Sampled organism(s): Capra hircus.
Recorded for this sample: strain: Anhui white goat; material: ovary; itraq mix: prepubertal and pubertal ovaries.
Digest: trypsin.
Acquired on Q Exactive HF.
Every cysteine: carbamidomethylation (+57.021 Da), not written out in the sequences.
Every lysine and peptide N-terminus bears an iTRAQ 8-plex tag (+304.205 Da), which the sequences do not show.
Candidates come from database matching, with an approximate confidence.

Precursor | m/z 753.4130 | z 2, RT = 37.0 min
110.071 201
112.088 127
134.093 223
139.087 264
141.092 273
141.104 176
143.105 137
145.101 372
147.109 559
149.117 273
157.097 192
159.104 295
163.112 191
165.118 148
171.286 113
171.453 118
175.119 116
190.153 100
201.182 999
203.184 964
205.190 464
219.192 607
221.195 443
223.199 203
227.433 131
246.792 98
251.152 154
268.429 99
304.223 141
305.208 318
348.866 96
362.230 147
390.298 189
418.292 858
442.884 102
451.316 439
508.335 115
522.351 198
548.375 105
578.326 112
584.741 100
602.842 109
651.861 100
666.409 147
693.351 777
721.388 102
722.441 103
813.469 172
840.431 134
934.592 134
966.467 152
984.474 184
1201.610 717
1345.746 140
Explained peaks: [(451.316, "y1"), (522.351, "y2"), (666.409, "y4"), (813.469, "y5"), (418.292, "b1"), (578.326, "b2"), (693.351, "b3"), (840.431, "b4"), (984.474, "b6"), (966.467, "b6-18"), (390.298, "a1"), (305.208, "tag ion")]
Interpretation: LCDFGSAK
Reliability: 99%
Formula: C52[13C]14H108N16[15N]2O19S | Calculated mass: 1504.8169 Da | Error: -3.6 ppm | Explained intensity: 26% | Backbone bonds with an ion: 6 of 7 | Residues whose order the peaks leave open: G5-S6